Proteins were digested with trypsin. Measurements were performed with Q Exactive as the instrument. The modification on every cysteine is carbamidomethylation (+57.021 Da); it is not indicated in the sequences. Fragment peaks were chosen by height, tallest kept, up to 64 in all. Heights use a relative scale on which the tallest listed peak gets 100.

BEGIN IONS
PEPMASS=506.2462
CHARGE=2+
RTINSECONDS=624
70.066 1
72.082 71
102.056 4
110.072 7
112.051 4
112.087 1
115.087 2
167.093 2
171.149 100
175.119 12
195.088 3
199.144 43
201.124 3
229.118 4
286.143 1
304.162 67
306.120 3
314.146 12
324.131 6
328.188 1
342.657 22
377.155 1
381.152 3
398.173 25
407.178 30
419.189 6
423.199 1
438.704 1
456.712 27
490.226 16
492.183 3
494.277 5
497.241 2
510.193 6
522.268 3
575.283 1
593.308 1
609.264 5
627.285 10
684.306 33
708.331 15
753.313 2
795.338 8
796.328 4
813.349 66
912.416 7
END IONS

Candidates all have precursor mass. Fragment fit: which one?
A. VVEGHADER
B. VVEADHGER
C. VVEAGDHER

Candidate A, VVEGHADER. How many b and y ions does each candidate match? 17 for A, 12 for B and 12 for C.

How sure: 99%
Peak annotations: 72.082 immonium V; 102.056 immonium E; 110.072 immonium H; 112.087 immonium R-17; 167.093 GH-28 internal; 171.149 a2; 175.119 y1; 195.088 GH internal; 199.144 b2; 201.124 VE-28 internal; 229.118 VE internal; 286.143 VEG internal; 304.162 y2; 306.120 EGH-18 internal; 314.146 y5^2; 324.131 EGH internal; 328.188 b3; 342.657 y6^2; 381.152 GHAD internal; 398.173 y7-18^2; 407.178 y7^2; 419.189 y3; 423.199 VEGH internal; 456.712 y8^2; 490.226 y4; 494.277 a5; 497.241 parent-18^2; 522.268 b5; 593.308 b6; 627.285 y5; 684.306 y6; 708.331 b7; 795.338 y7-18; 796.328 y7-17; 813.349 y7; 912.416 y8